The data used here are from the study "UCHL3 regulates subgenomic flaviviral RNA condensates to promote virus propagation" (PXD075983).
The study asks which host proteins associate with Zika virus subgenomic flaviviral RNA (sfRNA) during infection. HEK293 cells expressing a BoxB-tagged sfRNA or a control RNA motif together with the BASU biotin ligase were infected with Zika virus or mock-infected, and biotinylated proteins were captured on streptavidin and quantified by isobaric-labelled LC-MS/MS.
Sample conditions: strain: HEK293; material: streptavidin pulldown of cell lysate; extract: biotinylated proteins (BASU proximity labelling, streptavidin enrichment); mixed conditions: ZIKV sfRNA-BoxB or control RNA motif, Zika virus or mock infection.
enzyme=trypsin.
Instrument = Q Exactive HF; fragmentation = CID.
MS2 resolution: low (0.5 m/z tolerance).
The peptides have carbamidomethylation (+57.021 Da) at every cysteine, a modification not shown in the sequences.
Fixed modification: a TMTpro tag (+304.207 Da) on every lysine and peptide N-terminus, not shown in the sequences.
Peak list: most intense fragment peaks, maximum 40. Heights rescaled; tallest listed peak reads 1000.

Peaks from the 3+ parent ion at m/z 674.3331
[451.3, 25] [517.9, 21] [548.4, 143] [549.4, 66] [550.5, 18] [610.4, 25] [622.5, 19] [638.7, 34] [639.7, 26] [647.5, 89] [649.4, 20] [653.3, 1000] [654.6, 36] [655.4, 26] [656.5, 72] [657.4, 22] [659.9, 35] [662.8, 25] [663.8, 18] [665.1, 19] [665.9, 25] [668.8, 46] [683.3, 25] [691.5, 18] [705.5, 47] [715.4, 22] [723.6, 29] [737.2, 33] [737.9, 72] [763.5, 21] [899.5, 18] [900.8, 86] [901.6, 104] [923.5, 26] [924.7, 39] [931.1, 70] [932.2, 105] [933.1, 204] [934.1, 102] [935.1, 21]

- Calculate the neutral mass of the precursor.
  The expression (m/z − 1.00728) × 3 evaluates to 2019.977 Da.

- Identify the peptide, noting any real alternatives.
  #1 RSECNM[Oxidation]CNTPK, probability 99%

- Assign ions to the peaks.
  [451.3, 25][y1+] [517.9, 21][none] [548.4, 143][y2+ or b2+] [549.4, 66][none] [550.5, 18][none] [610.4, 25][none] [622.5, 19][none] [638.7, 34][none] [639.7, 26][none] [647.5, 89][none] [649.4, 20][none] [653.3, 1000][none] [654.6, 36][none] [655.4, 26][none] [656.5, 72][none] [657.4, 22][none] [659.9, 35][none] [662.8, 25][none] [663.8, 18][none] [665.1, 19][none] [665.9, 25][none] [668.8, 46][none] [683.3, 25][none] [691.5, 18][none] [705.5, 47][none] [715.4, 22][none] [723.6, 29][none] [737.2, 33][none] [737.9, 72][none] [763.5, 21][y4+] [899.5, 18][none] [900.8, 86][none] [901.6, 104][none] [923.5, 26][y5+] [924.7, 39][none] [931.1, 70][none] [932.2, 105][none] [933.1, 204][none] [934.1, 102][none] [935.1, 21][none]

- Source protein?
  Zinc finger Ran-binding domain-containing protein 2 (ZRANB2, O95218), residues 82 to 92.

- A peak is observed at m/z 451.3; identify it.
  The peak at m/z 451.3 comes from y1+, that is, the last residue (K), charge 1+.

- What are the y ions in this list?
  y1, y4 and y5.